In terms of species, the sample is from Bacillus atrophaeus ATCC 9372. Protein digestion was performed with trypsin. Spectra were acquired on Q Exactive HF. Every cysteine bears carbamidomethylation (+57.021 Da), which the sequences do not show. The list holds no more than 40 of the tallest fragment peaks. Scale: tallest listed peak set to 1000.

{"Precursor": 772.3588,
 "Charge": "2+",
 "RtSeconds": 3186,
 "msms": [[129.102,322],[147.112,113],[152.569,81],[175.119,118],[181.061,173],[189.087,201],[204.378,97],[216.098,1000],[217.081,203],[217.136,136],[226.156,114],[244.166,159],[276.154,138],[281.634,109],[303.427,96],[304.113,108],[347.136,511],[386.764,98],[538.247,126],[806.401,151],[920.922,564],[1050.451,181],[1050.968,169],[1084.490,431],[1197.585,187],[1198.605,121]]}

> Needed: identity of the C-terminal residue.
Lysine, written K.

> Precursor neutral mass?
Mass (neutral) 1542.703 Da, computed as (m/z − 1.00728) × 2.

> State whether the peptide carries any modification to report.
No, none.

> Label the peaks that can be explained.
y1-H2O	129.102
y1	147.112
TS internal	189.087
b2	216.098
DT internal	217.081
y2-H2O	226.156
y2	244.166
DTS internal	304.113
b3	347.136
y7	806.401
y9	1084.490
y10	1197.585

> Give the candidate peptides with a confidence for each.
SQMIYDTSDMKPK (very strong, 99%)

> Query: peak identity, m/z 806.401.
m/z 806.401 represents y7, namely the last 7 residues (TSDMKPK), charge 1+.

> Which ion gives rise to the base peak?
At m/z 216.098: b2, corresponding to the first 2 residues (SQ), charge 1+.

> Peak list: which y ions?
y1, y2, y7, y9 and y10.

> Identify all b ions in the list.
b2 and b3.